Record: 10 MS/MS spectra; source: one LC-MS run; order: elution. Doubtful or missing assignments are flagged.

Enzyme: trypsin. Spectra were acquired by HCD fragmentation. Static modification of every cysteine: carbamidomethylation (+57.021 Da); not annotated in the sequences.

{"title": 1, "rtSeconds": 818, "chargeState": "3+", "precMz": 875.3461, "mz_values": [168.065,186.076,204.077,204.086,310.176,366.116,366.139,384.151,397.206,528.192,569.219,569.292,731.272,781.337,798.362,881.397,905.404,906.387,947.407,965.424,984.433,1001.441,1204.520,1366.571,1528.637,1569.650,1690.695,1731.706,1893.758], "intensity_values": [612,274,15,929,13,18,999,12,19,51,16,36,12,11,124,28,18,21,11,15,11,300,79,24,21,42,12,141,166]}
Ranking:
- N(+1825.66)DTASYK [90%]
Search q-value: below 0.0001; Residues whose order the peaks leave open: N1-D2, T3-A4, Y6-K7
Ion assignments: oxonium HexNAc-2H2O 168.065, oxonium HexNAc-H2O 186.076, oxonium HexNAc 204.086, y2 310.176, oxonium HexHexNAc 366.139, b4-H2O 384.151, y3 397.206, oxonium Hex2HexNAc 528.192, y5 569.292, Y0 798.362, Y1 1001.441, Y2 1204.520, Y3 1366.571, Y4 1528.637, Y5 1690.695

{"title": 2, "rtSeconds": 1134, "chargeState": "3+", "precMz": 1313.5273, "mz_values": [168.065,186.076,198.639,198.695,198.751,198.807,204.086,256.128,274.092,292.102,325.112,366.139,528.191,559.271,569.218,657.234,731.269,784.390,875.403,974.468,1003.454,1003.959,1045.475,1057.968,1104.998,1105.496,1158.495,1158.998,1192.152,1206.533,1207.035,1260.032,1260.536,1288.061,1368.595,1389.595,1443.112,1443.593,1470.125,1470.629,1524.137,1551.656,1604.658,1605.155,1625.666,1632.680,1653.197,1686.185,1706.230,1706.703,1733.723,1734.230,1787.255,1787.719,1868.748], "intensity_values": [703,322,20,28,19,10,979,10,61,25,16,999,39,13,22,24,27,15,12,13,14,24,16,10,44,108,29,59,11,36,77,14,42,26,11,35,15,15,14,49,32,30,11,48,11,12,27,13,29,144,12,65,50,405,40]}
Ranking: none found

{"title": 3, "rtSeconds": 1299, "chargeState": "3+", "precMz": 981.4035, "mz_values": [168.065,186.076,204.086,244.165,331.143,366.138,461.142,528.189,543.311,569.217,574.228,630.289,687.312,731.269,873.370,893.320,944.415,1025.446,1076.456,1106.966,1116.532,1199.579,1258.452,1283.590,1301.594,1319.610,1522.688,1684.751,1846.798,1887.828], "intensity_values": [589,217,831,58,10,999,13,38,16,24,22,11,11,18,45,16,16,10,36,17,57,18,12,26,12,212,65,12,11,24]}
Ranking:
- N(+1825.66)ECGILADPK [90%]
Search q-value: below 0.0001; Residues whose order the peaks leave open: N1-G4, A7-D8, P9-K10
Ion assignments: oxonium HexNAc-2H2O 168.065, oxonium HexNAc-H2O 186.076, oxonium HexNAc 204.086, y2 244.165, internal CGI 331.143, oxonium HexHexNAc 366.138, b4 461.142, oxonium Hex2HexNAc 528.189, y5 543.311, b5 574.228, b6 687.312, b8 873.370, Y0 1116.532, Y1 1319.610, Y2 1522.688, Y3 1684.751, Y4 1846.798

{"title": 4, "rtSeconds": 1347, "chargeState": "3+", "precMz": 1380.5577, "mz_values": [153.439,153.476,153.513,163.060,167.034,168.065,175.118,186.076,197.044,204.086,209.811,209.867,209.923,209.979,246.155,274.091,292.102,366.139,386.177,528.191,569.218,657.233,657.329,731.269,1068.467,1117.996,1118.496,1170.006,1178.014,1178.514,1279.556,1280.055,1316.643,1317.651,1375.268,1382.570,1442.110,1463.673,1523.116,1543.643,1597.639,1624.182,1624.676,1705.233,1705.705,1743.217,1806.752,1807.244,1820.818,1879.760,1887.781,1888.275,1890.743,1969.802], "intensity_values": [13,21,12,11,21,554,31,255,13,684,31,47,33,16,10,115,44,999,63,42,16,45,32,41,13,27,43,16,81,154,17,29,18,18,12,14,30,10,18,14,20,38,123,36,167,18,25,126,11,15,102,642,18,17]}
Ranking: unassigned

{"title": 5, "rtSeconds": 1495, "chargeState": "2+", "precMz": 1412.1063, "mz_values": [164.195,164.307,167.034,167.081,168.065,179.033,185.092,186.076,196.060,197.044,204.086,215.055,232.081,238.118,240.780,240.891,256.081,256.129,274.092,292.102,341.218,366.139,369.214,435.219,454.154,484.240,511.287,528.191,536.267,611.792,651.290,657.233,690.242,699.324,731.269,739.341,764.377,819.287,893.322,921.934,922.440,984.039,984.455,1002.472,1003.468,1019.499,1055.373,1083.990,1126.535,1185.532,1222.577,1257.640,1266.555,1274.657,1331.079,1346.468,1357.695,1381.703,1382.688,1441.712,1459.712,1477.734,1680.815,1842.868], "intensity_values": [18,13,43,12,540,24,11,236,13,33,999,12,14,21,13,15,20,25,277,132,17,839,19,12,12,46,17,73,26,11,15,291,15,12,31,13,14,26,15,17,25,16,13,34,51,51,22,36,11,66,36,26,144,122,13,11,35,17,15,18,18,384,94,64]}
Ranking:
- AAIPSALDTN(+1548.54)SSK [90%]
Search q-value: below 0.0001; Residues whose order the peaks leave open: A1-I3, S5-A6, N10-K13
Ion assignments: internal PS-H2O 167.081, oxonium HexNAc-2H2O 168.065, internal PS 185.092, oxonium HexNAc-H2O 186.076, oxonium HexNAc 204.086, internal PSA-H2O 238.118, internal PSA 256.129, oxonium NeuAc-H2O 274.092, oxonium NeuAc 292.102, oxonium HexHexNAc 366.139, internal AIPS 369.214, y4 435.219, internal PSALD 484.240, b6 511.287, oxonium Hex2HexNAc 528.191, y5 536.267, y6 651.290, oxonium HexHexNAcNeuAc 657.233, y7 764.377, Y3++ 921.934, y9 922.440, y10-NH3 1002.472, y10 1019.499, Y5++ 1083.990, Y0 1274.657, Y1 1477.734, Y2 1680.815, Y3 1842.868

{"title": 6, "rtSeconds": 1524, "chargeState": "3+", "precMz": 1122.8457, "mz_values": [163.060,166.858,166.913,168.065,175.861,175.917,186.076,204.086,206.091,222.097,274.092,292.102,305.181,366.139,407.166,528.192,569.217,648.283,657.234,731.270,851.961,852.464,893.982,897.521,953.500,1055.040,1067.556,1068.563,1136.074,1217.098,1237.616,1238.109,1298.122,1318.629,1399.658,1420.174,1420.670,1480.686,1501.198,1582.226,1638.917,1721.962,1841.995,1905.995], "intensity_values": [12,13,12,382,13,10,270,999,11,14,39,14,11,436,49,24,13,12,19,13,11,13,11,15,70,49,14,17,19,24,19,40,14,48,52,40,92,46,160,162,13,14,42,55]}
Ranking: unknown

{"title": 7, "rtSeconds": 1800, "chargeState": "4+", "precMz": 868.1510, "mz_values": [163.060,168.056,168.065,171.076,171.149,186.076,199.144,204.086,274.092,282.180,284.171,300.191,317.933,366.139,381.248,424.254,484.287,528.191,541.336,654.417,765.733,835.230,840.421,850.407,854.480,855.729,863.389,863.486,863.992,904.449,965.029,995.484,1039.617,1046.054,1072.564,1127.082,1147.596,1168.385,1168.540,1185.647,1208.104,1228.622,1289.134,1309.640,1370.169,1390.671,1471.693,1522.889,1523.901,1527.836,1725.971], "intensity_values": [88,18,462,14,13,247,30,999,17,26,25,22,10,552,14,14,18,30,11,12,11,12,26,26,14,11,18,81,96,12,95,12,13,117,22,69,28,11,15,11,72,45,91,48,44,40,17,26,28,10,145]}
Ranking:
- VVTVAALGTN(+1946.69)ISIHK [90%]
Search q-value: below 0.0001; Residues whose order the peaks leave open: V4-A6, G8-I11, S12-I13, H14-K15
Ion assignments: oxonium HexNAc-2H2O 168.065, a2 171.149, oxonium HexNAc-H2O 186.076, b2 199.144, oxonium HexNAc 204.086, b3-H2O 282.180, y2 284.171, b3 300.191, oxonium HexHexNAc 366.139, b4-H2O 381.248, y4 484.287, oxonium Hex2HexNAc 528.191, b6 541.336, b7 654.417, Y1++ 863.486, Y1++ isotope 863.992, Y2++ 965.029, b11 1039.617, Y3++ 1046.054, Y4++ 1127.082, Y5++ 1208.104, Y0 1522.889, Y0 isotope 1523.901, Y1 1725.971

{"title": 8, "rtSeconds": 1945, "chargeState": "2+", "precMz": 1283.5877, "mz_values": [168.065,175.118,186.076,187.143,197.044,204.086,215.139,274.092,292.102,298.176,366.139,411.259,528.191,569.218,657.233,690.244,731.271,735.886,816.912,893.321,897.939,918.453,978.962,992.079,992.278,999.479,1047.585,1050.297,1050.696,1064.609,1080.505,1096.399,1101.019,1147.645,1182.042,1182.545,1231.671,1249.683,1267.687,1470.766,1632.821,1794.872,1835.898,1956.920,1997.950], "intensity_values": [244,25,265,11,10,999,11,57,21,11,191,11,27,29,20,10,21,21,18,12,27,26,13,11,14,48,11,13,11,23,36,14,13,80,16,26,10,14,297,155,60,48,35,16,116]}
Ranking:
- TLTLFNVTR plus an N-glycan near 1502 Da; its composition is open [90%]
Ion assignments: oxonium HexNAc-2H2O 168.065, y1 175.118, oxonium HexNAc-H2O 186.076, a2 187.143, oxonium HexNAc 204.086, b2 215.139, b3-H2O 298.176, oxonium HexHexNAc 366.139, b4-H2O 411.259, oxonium Hex2HexNAc 528.191, Y2++ 735.886, Y3++ 816.912, Y4++ 897.939, Y5++ 978.962, Y0 1064.609, Y1 1267.687, Y2 1470.766, Y3 1632.821, Y4 1794.872, Y5 1956.920

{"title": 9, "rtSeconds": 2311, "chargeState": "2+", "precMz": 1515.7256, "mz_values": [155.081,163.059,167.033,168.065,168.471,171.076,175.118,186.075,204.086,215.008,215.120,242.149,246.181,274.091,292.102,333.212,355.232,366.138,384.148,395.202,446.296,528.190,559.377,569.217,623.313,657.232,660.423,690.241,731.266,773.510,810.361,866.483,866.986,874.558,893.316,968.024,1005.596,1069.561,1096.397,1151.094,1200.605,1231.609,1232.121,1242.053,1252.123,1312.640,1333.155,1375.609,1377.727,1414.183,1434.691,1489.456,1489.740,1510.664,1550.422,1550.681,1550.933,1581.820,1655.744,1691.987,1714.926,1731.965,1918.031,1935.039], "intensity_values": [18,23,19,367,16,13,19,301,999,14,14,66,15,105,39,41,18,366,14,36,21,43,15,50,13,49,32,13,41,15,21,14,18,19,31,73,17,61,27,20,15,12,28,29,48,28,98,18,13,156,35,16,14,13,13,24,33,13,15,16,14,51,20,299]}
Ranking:
- LQLSNGNMTLTLLSVK plus an N-glycan near 1298 Da; its composition is open [90%]
Ion assignments: oxonium HexNAc-2H2O 168.065, oxonium HexNAc-H2O 186.075, oxonium HexNAc 204.086, b2 242.149, y2 246.181, y3 333.212, b3 355.232, oxonium HexHexNAc 366.138, y4 446.296, oxonium Hex2HexNAc 528.190, y5 559.377, y6 660.423, y7 773.510, Y0++ 866.483, Y0++ isotope 866.986, y8 874.558, Y1++ 968.024, y9 1005.596, Y2++ 1069.561, Y4++ 1231.609, Y4++ isotope 1232.121, Y5++ 1312.640, y13 1377.727, Y0 1731.965, Y1 1935.039

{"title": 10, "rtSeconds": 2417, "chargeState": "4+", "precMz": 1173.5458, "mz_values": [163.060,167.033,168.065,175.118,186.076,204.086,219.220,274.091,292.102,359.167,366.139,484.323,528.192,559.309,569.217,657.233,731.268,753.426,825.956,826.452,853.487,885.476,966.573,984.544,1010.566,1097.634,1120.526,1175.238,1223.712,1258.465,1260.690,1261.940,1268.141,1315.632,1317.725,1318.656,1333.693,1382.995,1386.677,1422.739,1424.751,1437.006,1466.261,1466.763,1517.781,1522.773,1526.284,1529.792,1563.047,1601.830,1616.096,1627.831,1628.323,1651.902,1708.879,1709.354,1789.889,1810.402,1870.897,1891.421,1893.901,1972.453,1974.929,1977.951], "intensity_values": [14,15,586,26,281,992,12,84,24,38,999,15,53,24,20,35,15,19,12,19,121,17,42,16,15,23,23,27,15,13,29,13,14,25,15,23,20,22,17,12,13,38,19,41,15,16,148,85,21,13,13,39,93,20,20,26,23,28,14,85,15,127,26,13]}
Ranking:
- RSDSVILNVLYGPDAPTISPLNTSYR plus an N-glycan near 1841 Da; its composition is open, taking the precursor as the M+2 isotope peak [90%]
Ion assignments: oxonium HexNAc-2H2O 168.065, y1 175.118, oxonium HexNAc-H2O 186.076, oxonium HexNAc 204.086, oxonium NeuAc-H2O 274.091, oxonium NeuAc 292.102, b3 359.167, oxonium HexHexNAc 366.139, oxonium Hex2HexNAc 528.192, oxonium HexHexNAcNeuAc 657.233, b7-H2O 753.426, b8 885.476, b9 984.544, b10 1097.634, b11 1260.690, Y0++ 1424.751, Y1++ 1526.284, b14 1529.792, Y2++ 1627.831, Y2++ isotope 1628.323, Y4++ 1789.889, Y5++ 1870.897